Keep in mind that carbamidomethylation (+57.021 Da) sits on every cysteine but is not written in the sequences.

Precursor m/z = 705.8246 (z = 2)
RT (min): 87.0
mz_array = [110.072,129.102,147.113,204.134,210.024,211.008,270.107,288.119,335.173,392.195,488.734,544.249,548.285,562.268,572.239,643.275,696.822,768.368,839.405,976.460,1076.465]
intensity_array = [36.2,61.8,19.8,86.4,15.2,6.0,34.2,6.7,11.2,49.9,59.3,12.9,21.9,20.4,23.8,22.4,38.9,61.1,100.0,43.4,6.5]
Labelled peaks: 839.405 -> y9 | 204.134 -> y2 | 129.102 -> y1-H2O | 768.368 -> y8 | 488.734 -> y10²⁺ | 392.195 -> y4 | 976.460 -> y10 | 696.822 -> parent-H2O²⁺ | 110.072 -> immonium H | 270.107 -> b3-H2O | 572.239 -> b5 | 643.275 -> b6 | 548.285 -> y6 | 562.268 -> y11²⁺ | 147.113 -> y1 | 544.249 -> a5 | 335.173 -> y3 | 288.119 -> b3 | 1076.465 -> b11
Rank 1: GTEFHAGYGVGMGK
ID confidence: high, 99%
Intensity explained: 97%; Bonds covered: 9 of 13; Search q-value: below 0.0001; Neutral mass: 1409.635 Da

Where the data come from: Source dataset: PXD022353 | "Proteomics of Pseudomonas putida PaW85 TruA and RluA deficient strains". Sample: Pseudomonas putida KT2440. Sample conditions: strain: PaW85 (KT2440 isogenic); material: whole cells; genotype: wild type; medium: M9 glucose + casamino acids; time: mid-log phase. The protein sample was treated with trypsin for digestion. Measurements were performed with LTQ Orbitrap XL as the instrument.